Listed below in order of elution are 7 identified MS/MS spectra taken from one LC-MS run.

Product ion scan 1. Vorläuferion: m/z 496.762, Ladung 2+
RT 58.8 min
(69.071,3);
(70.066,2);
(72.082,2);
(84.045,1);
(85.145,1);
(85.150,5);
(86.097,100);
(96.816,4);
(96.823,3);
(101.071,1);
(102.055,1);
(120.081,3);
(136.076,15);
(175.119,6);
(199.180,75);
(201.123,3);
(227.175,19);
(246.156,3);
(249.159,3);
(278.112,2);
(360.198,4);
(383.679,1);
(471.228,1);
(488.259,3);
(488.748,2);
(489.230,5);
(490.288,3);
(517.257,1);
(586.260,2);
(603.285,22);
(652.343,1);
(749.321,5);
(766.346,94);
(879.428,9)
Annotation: y1 at 175.119; y2 at 246.156; y3 at 360.198; y5 at 603.285; y6 at 766.346; y6^2 at 383.679; y7 at 879.428; b2 at 227.175; y4-H2O at 471.228; y5-NH3 at 586.260; y6-NH3 at 749.321; a2 at 199.180; int YN at 278.112; immonium E-H2O at 84.045; immonium L/I at 86.097; immonium E at 102.055; immonium Y at 136.076
Putative IDs: {"IIYNENAR": "near certain, 99%"}
Modifications: none; Stretches of unproven order: N4-E5

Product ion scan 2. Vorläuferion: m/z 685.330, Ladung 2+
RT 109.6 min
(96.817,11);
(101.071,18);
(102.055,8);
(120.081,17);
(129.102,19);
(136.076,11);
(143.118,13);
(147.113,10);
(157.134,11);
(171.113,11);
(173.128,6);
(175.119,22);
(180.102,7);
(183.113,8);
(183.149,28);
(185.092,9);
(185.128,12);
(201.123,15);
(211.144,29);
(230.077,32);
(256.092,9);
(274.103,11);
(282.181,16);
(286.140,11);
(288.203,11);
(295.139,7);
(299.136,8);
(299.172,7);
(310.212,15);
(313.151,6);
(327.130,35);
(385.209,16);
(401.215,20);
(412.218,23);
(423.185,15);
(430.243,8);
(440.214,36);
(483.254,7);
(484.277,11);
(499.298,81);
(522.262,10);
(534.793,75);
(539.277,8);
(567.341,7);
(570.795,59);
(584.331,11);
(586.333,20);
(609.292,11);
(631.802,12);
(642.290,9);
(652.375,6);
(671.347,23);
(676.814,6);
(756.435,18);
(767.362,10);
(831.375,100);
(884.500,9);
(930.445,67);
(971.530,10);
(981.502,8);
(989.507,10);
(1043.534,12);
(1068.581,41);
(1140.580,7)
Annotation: y1 at 175.119; y2 at 288.203; y4 at 499.298; y6 at 671.347; y7 at 831.375; y8 at 930.445; y9 at 1043.534; y10 at 1140.580; y10^2 at 570.795; b2 at 230.077; b3 at 327.130; b4 at 440.214; b5 at 539.277; b4-NH3 at 423.185; a3 at 299.136; a4 at 412.218; parent-NH3^2 at 676.814; int PL-CO at 183.149; int PL at 211.144; int PLV at 310.212; int PLVC(cam)GD at 642.290
Putative IDs: {"DNPLVC(cam)GDPNIR": "near certain, 99%"}
Modifications: carbamidomethylation on C6; Stretches of unproven order: D1-N2, G7-D8, P9-N10

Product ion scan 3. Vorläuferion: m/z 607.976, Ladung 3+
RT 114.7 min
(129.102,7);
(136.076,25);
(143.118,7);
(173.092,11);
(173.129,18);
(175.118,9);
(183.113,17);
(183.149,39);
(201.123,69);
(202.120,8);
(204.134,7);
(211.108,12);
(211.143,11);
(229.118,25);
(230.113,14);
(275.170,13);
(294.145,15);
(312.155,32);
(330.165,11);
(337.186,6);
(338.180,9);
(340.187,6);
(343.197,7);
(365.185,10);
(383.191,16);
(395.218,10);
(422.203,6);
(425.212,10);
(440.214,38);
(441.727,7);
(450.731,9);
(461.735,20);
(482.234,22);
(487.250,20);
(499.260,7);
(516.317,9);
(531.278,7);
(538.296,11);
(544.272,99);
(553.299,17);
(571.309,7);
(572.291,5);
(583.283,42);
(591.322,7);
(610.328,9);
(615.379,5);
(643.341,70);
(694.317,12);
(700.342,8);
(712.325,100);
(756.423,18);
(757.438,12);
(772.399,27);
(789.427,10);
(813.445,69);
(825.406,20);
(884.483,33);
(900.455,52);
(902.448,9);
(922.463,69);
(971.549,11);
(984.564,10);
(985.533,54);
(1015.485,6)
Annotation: y1 at 175.118; y2 at 338.180; y4 at 482.234; y5 at 583.283; y6 at 712.325; y7 at 825.406; y8 at 922.463; y8^2 at 461.735; b2 at 201.123; b4 at 425.212; b5 at 538.296; b7 at 772.399; b8 at 900.455; b8^2 at 450.731; b9^2 at 499.260; y6-H2O at 694.317; b2-H2O at 183.113; b6-H2O at 591.322; b8-H2O^2 at 441.727; a2 at 173.129; int PI-CO at 183.149; int PI at 211.143; int PIE at 340.187; immonium Y at 136.076
Putative IDs: {"TVSHLAYQPIETGSYR": "near certain, 99%"}
Modifications: none; Stretches of unproven order: T1-V2, S3-H4, A6-Y7, G13-S14

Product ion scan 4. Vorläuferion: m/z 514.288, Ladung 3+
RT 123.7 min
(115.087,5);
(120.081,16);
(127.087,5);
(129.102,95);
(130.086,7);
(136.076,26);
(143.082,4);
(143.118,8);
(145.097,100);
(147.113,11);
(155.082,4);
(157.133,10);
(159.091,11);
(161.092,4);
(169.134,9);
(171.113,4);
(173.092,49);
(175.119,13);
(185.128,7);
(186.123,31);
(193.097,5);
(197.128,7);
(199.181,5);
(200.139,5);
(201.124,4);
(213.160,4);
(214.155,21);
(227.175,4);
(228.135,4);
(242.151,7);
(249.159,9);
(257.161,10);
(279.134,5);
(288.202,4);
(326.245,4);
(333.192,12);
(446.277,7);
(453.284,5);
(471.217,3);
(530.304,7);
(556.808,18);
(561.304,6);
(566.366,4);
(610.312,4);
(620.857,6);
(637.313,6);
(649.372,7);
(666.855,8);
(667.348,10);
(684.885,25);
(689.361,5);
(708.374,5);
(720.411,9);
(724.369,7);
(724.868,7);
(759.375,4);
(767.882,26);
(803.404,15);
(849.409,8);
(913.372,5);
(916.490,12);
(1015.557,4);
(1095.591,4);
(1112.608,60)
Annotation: y1 at 147.113; y2 at 333.192; y3 at 446.277; y4 at 561.304; y5 at 689.361; y6 at 803.404; y7 at 916.490; y8 at 1015.557; y9 at 1112.608; y9^2 at 556.808; y10^2 at 620.857; y11^2 at 649.372; y12^2 at 684.885; y13^2 at 720.411; b2 at 173.092; y1-H2O at 129.102; y1-NH3 at 130.086; b2-H2O at 155.082; a2 at 145.097; int AA-CO at 115.087; int AA at 143.082; int PV-CO at 169.134; int GK at 186.123; int PV at 197.128; int LN-CO at 200.139; int VL at 213.160; int LN at 228.135; int AGK at 257.161; int LNQD at 471.217; immonium W at 159.091
Putative IDs: {"TAAGKPVLNQDLWK": "near certain, 99%"}
Modifications: none; Stretches of unproven order: none

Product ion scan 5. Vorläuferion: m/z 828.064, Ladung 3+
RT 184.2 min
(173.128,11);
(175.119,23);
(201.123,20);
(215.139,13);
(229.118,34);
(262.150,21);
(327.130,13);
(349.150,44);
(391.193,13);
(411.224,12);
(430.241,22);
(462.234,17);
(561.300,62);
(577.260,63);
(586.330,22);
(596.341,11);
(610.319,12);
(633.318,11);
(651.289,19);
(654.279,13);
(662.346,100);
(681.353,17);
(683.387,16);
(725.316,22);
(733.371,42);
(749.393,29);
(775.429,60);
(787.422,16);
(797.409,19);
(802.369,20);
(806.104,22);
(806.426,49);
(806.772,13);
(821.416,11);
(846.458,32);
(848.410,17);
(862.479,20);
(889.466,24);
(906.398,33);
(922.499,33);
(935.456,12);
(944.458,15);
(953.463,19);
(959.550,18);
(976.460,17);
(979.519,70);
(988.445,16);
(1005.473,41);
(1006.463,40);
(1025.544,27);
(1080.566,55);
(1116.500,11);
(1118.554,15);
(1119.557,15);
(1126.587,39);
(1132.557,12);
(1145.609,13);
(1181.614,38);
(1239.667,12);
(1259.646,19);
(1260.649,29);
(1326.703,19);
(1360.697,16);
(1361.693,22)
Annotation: y1 at 175.119; y2 at 262.150; y3 at 391.193; y5 at 561.300; y6 at 662.346; y7 at 775.429; y8 at 922.499; y9 at 979.519; y10 at 1080.566; y11 at 1181.614; y18^2 at 953.463; b3 at 349.150; b4 at 462.234; b5 at 577.260; b7 at 802.369; b9 at 988.445; b10 at 1116.500; y18-H2O^2 at 944.458; int LD-CO at 201.123; int IT at 215.139; int LD at 229.118; int PQGEQN at 654.279
Putative IDs: {"YGQLDPQGEQNATTGFITGLESR": "near certain, 99%"}
Modifications: none; Stretches of unproven order: Y1-Q3, P6-Q7, G8-E9, N11-A12, G19-L20

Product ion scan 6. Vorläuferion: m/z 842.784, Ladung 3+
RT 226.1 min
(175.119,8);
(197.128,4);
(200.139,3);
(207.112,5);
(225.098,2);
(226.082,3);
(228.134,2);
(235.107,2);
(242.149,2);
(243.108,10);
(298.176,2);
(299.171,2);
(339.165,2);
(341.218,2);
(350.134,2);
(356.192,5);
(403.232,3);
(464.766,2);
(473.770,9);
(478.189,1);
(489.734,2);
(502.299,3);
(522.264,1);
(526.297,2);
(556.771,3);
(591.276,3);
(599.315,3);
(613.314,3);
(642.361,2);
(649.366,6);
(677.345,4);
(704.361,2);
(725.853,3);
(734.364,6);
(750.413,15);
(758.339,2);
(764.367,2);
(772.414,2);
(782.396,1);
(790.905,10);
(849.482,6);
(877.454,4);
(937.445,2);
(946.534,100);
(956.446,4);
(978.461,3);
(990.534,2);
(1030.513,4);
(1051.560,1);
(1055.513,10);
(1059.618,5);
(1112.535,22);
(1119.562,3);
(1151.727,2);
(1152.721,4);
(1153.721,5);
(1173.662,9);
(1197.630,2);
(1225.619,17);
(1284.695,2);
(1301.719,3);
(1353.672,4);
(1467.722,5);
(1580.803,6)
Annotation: y1 at 175.119; y3 at 403.232; y4 at 502.299; y5 at 649.366; y6 at 750.413; y7 at 849.482; y8 at 946.534; y8^2 at 473.770; y9 at 1059.618; y10 at 1173.662; y11 at 1301.719; b2 at 235.107; b3 at 350.134; b4 at 478.189; b5 at 591.276; b6 at 704.361; b8 at 956.446; b9 at 1055.513; b10 at 1112.535; b10^2 at 556.771; b11 at 1225.619; b11^2 at 613.314; b12 at 1353.672; b12^2 at 677.345; b13 at 1467.722; b13^2 at 734.364; b14 at 1580.803; b14^2 at 790.905; y8-H2O^2 at 464.766; y11-NH3 at 1284.695; y11-H2O^2 at 642.361; b13-NH3^2 at 725.853; b14-NH3^2 at 782.396; a2 at 207.112; a11 at 1197.630; int PV at 197.128; int NL-CO at 200.139; int NL at 228.134; int QL at 242.149; int QN at 243.108; int PVT at 298.176; int GIQ at 299.171; int IQN at 356.192
Putative IDs: {"AYDQLIHDVGIQNLPVTFVLDR": "near certain, 99%"}
Modifications: none; Stretches of unproven order: A1-Y2, H7-D8, L20-D21

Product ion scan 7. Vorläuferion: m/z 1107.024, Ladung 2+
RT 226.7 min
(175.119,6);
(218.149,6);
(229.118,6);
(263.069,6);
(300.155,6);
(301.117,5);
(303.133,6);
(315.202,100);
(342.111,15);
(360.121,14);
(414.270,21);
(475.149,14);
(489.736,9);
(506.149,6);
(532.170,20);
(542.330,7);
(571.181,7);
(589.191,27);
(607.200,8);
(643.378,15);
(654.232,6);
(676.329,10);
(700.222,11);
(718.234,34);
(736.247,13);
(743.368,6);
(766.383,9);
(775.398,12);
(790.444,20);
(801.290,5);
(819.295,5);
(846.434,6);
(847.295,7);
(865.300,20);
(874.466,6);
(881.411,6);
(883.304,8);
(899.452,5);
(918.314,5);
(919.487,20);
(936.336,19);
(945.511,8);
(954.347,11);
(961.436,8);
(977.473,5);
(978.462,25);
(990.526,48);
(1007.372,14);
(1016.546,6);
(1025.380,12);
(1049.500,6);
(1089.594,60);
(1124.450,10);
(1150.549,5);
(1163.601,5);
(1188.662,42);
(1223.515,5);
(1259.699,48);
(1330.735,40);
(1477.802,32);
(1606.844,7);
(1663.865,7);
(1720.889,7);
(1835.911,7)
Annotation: y2 at 218.149; y3 at 315.202; y4 at 414.270; y5 at 542.330; y6 at 643.378; y7 at 790.444; y8 at 919.487; y9 at 990.526; y10 at 1089.594; y11 at 1188.662; y12 at 1259.699; y13 at 1330.735; y14 at 1477.802; y15 at 1606.844; y16 at 1663.865; y17 at 1720.889; y18 at 1835.911; b6 at 607.200; b7 at 736.247; b8 at 883.304; b9 at 954.347; b10 at 1025.380; b11 at 1124.450; b12 at 1223.515; b3-H2O at 360.121; b4-H2O at 475.149; b5-H2O at 532.170; b6-H2O at 589.191; b7-H2O at 718.234; b8-H2O at 865.300; b9-H2O at 936.336; b10-H2O at 1007.372; int M(ox)D at 263.069; int VAE at 300.155
Putative IDs: {"ETM(ox)DGGEFAAVVAEFTQVPAK": "near certain, 99%"}
Modifications: oxidation on M3; Stretches of unproven order: E1-M3, A20-K21

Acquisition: The sample: organism: Synechococcus; treatment: uninfected. Proteolytic enzyme: trypsin. Mass spectrometer: Q Exactive. Fragmentation method: HCD.